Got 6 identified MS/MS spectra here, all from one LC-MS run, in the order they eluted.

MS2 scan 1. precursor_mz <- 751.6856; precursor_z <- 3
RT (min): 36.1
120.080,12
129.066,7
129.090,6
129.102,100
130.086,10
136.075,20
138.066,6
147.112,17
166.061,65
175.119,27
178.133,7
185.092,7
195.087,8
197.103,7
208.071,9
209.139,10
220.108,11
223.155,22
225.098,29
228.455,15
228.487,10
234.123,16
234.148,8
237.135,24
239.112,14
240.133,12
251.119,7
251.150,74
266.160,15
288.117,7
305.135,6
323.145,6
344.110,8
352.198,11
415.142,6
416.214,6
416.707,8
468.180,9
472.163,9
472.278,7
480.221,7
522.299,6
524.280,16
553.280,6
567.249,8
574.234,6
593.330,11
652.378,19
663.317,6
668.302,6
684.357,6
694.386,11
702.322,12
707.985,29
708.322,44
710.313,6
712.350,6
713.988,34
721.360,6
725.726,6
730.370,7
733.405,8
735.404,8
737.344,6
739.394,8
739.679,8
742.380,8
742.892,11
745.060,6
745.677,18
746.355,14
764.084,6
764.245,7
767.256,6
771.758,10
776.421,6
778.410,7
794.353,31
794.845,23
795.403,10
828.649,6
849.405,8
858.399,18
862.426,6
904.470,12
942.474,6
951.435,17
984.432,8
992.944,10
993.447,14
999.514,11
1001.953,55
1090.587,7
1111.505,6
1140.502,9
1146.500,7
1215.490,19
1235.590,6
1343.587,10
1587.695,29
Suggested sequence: IHTGEKPYACTACCKTFSHR (0.90)
Assignments: 175.119 is y1 +R | 1587.695 is y14 | 794.353 is y14^2 | 858.399 is y15^2 +K | 951.435 is y17^2 +GE | 1001.953 is y18^2 +T | 668.302 is y18^3 | 713.988 is y19^3 +H | 251.150 is b2 +IH | 352.198 is b3 +T | 849.405 is y15-H2O^2 | 992.944 is y18-H2O^2 | 993.447 is y18-NH3^2 | 794.845 is b15-H2O^2 | 223.155 is a2 | 745.677 is parent-H2O^3 | 416.214 is internal TGEK | 120.080 is F immonium | 136.075 is Y immonium

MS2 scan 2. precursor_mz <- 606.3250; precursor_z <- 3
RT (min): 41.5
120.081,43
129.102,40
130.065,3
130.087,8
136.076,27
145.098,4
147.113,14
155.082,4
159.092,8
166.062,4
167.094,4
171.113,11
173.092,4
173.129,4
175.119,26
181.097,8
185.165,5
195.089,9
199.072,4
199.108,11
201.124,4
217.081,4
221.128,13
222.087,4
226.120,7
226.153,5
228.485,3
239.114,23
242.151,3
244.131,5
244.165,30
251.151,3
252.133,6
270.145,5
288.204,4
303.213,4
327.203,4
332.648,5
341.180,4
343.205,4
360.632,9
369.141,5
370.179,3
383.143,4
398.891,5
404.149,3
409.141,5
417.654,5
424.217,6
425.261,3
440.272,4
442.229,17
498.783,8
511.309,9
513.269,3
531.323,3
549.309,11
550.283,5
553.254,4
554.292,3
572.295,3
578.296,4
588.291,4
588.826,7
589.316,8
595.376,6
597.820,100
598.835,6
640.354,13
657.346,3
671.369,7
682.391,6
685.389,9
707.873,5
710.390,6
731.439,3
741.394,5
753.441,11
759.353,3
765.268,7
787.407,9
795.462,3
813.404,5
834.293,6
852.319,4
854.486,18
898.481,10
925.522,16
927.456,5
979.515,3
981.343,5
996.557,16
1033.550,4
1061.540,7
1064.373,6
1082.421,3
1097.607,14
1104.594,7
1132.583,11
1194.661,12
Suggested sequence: VSRPLELCYAPTKDPK (0.99)
Assignments: 147.113 is y1 +K | 244.165 is y2 +P | 685.389 is y6 | 343.205 is b3 +VSR | 682.391 is b6 +PLE | 898.481 is b8 +LC | 1061.540 is b9 +Y | 1132.583 is b10 +A | 787.407 is b14^2 | 129.102 is y1-H2O | 130.087 is y1-NH3 | 226.153 is y2-H2O | 341.180 is y3-H2O | 1033.550 is a9 | 1104.594 is a10 | 136.076 is Y immonium

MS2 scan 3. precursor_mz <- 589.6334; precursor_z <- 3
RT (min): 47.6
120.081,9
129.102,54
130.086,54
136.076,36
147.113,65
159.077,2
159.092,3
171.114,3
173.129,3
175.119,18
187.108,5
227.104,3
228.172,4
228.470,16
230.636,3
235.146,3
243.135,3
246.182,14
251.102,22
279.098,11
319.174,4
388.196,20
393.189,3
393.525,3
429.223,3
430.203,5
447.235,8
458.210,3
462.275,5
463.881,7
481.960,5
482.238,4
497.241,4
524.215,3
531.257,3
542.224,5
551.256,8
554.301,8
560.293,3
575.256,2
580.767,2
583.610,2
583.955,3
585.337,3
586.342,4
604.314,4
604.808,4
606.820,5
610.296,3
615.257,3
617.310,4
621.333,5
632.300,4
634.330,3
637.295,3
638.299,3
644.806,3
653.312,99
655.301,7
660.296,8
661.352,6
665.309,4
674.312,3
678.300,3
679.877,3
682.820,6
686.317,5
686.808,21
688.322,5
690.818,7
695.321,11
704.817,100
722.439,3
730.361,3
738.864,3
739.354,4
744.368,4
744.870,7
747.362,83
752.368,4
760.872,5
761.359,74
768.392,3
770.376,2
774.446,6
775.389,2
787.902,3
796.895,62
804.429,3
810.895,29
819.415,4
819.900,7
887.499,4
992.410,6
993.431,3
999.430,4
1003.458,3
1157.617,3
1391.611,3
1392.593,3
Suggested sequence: SGTEREFRGLGDCLVK (0.99)
Assignments: 147.113 is y1 +K | 246.182 is y2 +V | 462.275 is y4 +CL | 634.330 is y6 +GD | 804.429 is y8 +GL | 554.301 is y10^2 +FR | 531.257 is b5 | 660.296 is b6 +E | 482.238 is b8^2 +FR | 653.312 is b12^2 | 704.817 is b13^2 +C | 761.359 is b14^2 +L | 810.895 is b15^2 +V | 129.102 is y1-H2O | 130.086 is y1-NH3 | 228.172 is y2-H2O | 1003.458 is b9-NH3 | 644.806 is b12-NH3^2 | 1391.611 is b13-NH3 | 632.300 is a6 | 583.955 is parent-NH3^3 | 159.077 is internal GT | 171.114 is internal GL | 120.081 is F immonium

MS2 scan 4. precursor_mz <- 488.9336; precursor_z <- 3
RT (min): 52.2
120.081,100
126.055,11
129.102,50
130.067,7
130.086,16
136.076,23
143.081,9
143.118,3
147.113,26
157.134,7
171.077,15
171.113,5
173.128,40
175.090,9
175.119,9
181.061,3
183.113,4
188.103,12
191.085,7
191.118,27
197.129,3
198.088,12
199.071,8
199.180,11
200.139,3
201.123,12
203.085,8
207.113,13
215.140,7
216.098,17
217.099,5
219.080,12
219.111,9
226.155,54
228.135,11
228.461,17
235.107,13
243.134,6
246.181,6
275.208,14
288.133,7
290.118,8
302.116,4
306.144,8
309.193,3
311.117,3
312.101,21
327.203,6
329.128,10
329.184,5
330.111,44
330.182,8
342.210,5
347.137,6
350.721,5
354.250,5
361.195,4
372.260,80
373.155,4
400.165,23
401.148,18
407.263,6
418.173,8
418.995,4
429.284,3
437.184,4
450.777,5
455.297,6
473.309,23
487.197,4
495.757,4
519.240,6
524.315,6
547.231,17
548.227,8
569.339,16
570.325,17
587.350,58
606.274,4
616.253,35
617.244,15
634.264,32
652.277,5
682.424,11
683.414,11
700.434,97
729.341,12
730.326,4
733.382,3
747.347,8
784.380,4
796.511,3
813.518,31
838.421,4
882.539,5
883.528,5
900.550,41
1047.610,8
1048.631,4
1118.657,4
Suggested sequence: QSMAFSILNTPKK (0.99)
Assignments: 147.113 is y1 +K | 275.208 is y2 +K | 372.260 is y3 +P | 473.309 is y4 +T | 587.350 is y5 +N | 700.434 is y6 +L | 350.721 is y6^2 | 813.518 is y7 +I | 407.263 is y7^2 | 900.550 is y8 +S | 450.777 is y8^2 | 1047.610 is y9 +F | 524.315 is y9^2 | 1118.657 is y10 +A | 216.098 is b2 +QS | 347.137 is b3 +M | 418.173 is b4 +A | 652.277 is b6 +FS | 129.102 is y1-H2O | 130.086 is y1-NH3 | 354.250 is y3-H2O | 455.297 is y4-H2O | 569.339 is y5-H2O | 570.325 is y5-NH3 | 682.424 is y6-H2O | 683.414 is y6-NH3 | 342.210 is y6-NH3^2 | 882.539 is y8-H2O | 883.528 is y8-NH3 | 198.088 is b2-H2O | 199.071 is b2-NH3 | 329.128 is b3-H2O | 330.111 is b3-NH3 | 400.165 is b4-H2O | 401.148 is b4-NH3 | 547.231 is b5-H2O | 634.264 is b6-H2O | 747.347 is b7-H2O | 188.103 is a2 | 173.128 is internal SI-CO | 175.090 is internal MA-CO | 183.113 is internal SI-H2O | 191.085 is internal SM-CO | 191.118 is internal AF-CO | 200.139 is internal LN-CO | 201.123 is internal SI | 203.085 is internal MA | 207.113 is internal FS-CO | 217.099 is internal FS-H2O | 219.080 is internal SM | 219.111 is internal AF | 226.155 is internal PK | 228.135 is internal LN | 235.107 is internal FS | 288.133 is internal AFS-H2O | 290.118 is internal SMA | 306.144 is internal AFS | 309.193 is internal TPK-H2O | 327.203 is internal TPK | 329.184 is internal LNT | 437.184 is internal SMAF | 120.081 is F immonium

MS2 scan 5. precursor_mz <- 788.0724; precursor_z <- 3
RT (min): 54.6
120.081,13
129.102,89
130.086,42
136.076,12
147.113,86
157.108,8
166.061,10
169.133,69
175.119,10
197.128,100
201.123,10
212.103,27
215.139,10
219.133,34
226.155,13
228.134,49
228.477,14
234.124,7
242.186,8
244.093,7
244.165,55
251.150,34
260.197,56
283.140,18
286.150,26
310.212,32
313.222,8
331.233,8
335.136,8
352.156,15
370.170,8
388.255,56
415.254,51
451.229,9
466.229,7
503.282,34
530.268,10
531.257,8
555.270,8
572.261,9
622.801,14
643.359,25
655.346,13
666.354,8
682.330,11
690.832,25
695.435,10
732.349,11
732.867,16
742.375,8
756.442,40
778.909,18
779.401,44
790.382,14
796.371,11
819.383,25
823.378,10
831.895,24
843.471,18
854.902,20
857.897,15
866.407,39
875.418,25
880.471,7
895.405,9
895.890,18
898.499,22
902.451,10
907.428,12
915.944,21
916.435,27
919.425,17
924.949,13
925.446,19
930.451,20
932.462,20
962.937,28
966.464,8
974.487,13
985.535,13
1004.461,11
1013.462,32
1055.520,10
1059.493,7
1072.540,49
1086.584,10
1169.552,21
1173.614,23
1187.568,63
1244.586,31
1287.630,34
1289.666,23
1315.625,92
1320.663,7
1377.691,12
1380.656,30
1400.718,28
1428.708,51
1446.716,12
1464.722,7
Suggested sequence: IHTGEKPYENPNPNASVVPVLS (0.99)
Assignments: 219.133 is y2 +LS | 415.254 is y4 +PV | 251.150 is b2 +IH | 666.354 is b6 | 1055.520 is b9 +PYE | 1169.552 is b10 +N | 1380.656 is b12 +PN | 690.832 is b12^2 | 796.371 is b14^2 +PN | 831.895 is b15^2 +A | 875.418 is b16^2 +S | 924.949 is b17^2 +V | 974.487 is b18^2 +V | 1072.540 is b20^2 +PV | 201.123 is y2-H2O | 1289.666 is y13-H2O | 682.330 is b12-NH3^2 | 823.378 is b15-NH3^2 | 866.407 is b16-H2O^2 | 915.944 is b17-H2O^2 | 916.435 is b17-NH3^2 | 283.140 is internal PNA | 310.212 is internal PVL | 370.170 is internal PNAS | 136.076 is Y immonium | 925.446 is b17^2 iso1
Probable second peptide in the scan: REPFLLSGGDDGALK, 2+, precursor 787.91. Ions: 147.113 is y1 | 260.197 is y2 | 286.150 is b2 | 331.233 is y3 | 388.255 is y4 | 503.282 is y5 | 530.268 is b4 | 643.359 is b5 | 732.349 is y8 | 756.442 is b6 | 819.383 is y9 | 843.471 is b7 | 932.462 is y10 | 1187.568 is b11 | 1244.586 is b12 | 1315.625 is b13 | 1428.708 is b14

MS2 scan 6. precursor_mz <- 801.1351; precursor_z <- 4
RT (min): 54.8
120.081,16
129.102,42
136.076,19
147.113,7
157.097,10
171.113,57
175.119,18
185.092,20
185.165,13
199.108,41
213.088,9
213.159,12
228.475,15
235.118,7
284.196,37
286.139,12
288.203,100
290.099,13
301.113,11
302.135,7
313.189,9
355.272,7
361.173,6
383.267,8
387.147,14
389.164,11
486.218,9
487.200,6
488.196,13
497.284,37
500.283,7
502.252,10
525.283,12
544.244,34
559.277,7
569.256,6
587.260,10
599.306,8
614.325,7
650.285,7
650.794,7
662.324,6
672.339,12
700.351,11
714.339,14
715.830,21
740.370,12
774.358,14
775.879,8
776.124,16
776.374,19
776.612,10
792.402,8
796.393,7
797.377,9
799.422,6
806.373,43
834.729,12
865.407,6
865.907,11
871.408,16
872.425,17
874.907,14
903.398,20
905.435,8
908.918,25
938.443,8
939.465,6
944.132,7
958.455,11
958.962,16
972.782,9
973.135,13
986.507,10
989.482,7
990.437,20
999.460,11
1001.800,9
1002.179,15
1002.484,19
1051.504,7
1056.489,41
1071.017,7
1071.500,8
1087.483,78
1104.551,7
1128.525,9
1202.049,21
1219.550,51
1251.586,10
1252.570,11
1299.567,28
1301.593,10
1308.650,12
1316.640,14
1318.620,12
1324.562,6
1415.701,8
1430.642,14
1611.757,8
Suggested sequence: TPSSDVLVFDYTKHPSKPDPSGECNPDLR (0.98)
Assignments: 175.119 is y1 +R | 288.203 is y2 +L | 500.283 is y4 +PD | 614.325 is y5 +N | 903.398 is y8 +GEC | 990.437 is y9 +S | 1087.483 is y10 +P | 544.244 is y10^2 | 1299.567 is y12 +PD | 650.285 is y12^2 | 714.339 is y13^2 +K | 1611.757 is y15 +PS | 806.373 is y15^2 | 874.907 is y16^2 +H | 989.482 is y18^2 +TK | 1071.017 is y19^2 +Y | 1128.525 is y20^2 +D | 1202.049 is y21^2 +F | 1251.586 is y22^2 +V | 834.729 is y22^3 | 872.425 is y23^3 +L | 905.435 is y24^3 +V | 972.782 is y26^3 +SD | 1001.800 is y27^3 +S | 199.108 is b2 +TP | 286.139 is b3 +S | 488.196 is b5 +SD | 587.260 is b6 +V | 700.351 is b7 +L | 799.422 is b8 +V | 487.200 is y9-NH3^2 | 797.377 is y15-H2O^2 | 865.907 is y16-H2O^2 | 569.256 is b6-H2O | 171.113 is a2 | 157.097 is internal PS-CO | 185.092 is internal PS | 185.165 is internal VL-CO | 213.088 is internal PD | 213.159 is internal VL | 235.118 is internal HP | 290.099 is internal SSD | 302.135 is internal SDV | 313.189 is internal PSK | 389.164 is internal SSDV | 486.218 is internal PSSDV | 599.306 is internal PSSDVL | 120.081 is F immonium | 136.076 is Y immonium
Probable second peptide in the scan: VALVYGQMNEPPGAR, 2+, precursor 801.41. Ions: 284.196 is b3 | 383.267 is b4 | 497.284 is y5 | 740.370 is y7 | 871.408 is y8 | 1056.489 is y10 | 1219.550 is y11 | 1318.620 is y12

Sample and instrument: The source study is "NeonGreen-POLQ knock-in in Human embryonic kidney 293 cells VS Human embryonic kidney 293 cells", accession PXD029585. The sample was obtained from Homo sapiens. Conditions of this sample: strain: HEK-293T; material: nuclear extract; extract: mNeonGreen-Trap immunoprecipitation. Proteins were digested with trypsin. For these measurements the instrument was Orbitrap Exploris 480 and fragmentation was done by HCD.